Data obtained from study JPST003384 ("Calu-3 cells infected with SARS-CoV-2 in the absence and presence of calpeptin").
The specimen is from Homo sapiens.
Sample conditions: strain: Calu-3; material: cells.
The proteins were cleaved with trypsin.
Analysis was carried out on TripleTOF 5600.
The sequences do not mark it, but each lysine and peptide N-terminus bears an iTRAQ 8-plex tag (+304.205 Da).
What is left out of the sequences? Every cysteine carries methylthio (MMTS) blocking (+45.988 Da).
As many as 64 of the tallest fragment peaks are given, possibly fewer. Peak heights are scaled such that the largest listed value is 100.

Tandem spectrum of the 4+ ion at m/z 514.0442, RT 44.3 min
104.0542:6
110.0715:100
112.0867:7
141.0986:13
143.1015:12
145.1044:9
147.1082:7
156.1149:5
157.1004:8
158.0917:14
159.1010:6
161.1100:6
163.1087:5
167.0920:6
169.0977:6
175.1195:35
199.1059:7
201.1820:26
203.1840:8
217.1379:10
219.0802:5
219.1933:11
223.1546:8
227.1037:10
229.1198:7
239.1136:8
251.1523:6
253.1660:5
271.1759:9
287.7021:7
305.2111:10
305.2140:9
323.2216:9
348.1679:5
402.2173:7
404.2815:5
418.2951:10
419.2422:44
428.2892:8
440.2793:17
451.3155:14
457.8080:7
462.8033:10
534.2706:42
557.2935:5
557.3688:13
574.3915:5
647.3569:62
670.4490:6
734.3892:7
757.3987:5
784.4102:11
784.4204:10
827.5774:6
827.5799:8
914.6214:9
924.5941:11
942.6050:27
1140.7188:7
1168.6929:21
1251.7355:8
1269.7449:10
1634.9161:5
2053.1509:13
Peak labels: 104.0542 immonium M, 110.0715 immonium H, 112.0867 immonium R-NH3, 158.0917 y1-NH3, 169.0977 int(PA), 175.1195 y1, 199.1059 int(PE-CO), 223.1546 int(HL-CO), 227.1037 int(PE), 229.1198 int(LD), 239.1136 int(TH), 251.1523 int(HL), 271.1759 y2-NH3, 287.7021 b2^2+, 305.2111 cleaved tag, 402.2173 y3-NH3, 418.2951 b1, 419.2422 y3, 428.2892 b5^2+, 462.8033 b6-H2O^2+, 534.2706 y4, 557.3688 b2-NH3, 574.3915 b2, 647.3569 y5, 670.4490 b3-NH3, 784.4102 y6, 924.5941 b6-H2O, 942.6050 b6, 1168.6929 b8, 1251.7355 b9-H2O, 1269.7449 b9, 1634.9161 b12, 2053.1509 p
Assignment: LRLPASPETHLDMLR
Confidence: 99%
Molecular formula: C83[13C]7H153N26[15N]O25S | Calculated monoisotopic mass: 2052.1457 Da | Mass error: +1.0 ppm | Bonds covered: 10 of 14 | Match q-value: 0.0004 | Protein: Receptor tyrosine-protein kinase erbB-2 (ERBB2, P04626) | Residues: 33-47 | Order not shown by the fragments: L3-A5, P7-E8, M13-L14